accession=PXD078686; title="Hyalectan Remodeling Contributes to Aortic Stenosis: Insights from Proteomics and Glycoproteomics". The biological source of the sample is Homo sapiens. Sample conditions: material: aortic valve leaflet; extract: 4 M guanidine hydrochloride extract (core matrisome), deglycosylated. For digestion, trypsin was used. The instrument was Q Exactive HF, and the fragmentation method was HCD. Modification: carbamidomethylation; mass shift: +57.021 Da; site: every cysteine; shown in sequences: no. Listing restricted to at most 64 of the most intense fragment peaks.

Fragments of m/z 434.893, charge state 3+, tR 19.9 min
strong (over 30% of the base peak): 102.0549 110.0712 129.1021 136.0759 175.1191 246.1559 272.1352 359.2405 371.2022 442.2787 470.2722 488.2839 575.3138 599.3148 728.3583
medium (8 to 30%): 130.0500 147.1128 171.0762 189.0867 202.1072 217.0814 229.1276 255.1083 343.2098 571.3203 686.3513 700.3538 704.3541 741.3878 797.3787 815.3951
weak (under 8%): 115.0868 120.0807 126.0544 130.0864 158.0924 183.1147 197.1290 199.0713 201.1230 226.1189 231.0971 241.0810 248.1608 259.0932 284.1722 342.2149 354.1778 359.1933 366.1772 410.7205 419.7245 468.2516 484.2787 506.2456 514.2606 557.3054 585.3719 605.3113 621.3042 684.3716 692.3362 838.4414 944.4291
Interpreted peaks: 102.0549: immonium E | 359.2405: y3 | 599.3148: b5 | 470.2722: b4 | 575.3138: y5 | 175.1191: y1 | 246.1559: y2 | 488.2839: y4 | 371.2022: b3 | 272.1352: b2 | 728.3583: b6 | 442.2787: a4 | 217.0814: int(ES) | 571.3203: a5 | 797.3787: b7-H2O | 704.3541: y6 | 343.2098: a3 | 229.1276: y2-NH3 | 189.0867: int(ES-CO) | 255.1083: b2-NH3 | 686.3513: y6-H2O | 815.3951: b7 | 354.1778: b3-NH3 | 158.0924: y1-NH3 | 199.0713: int(ES-H2O) | 241.0810: int(EE-H2O) | 557.3054: y5-H2O | 944.4291: b8 | 231.0971: int(EE-CO) | 342.2149: y3-NH3 | 259.0932: int(EE)
First choice: DRVVEESELAR
Probability correct: 99%
Formula: C53H91N17O21
Theoretical neutral mass: 1301.6575 Da
Bonds covered: 9 of 10
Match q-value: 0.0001
Neutral mass: 1301.657 Da
Stretches of unproven order: D1-R2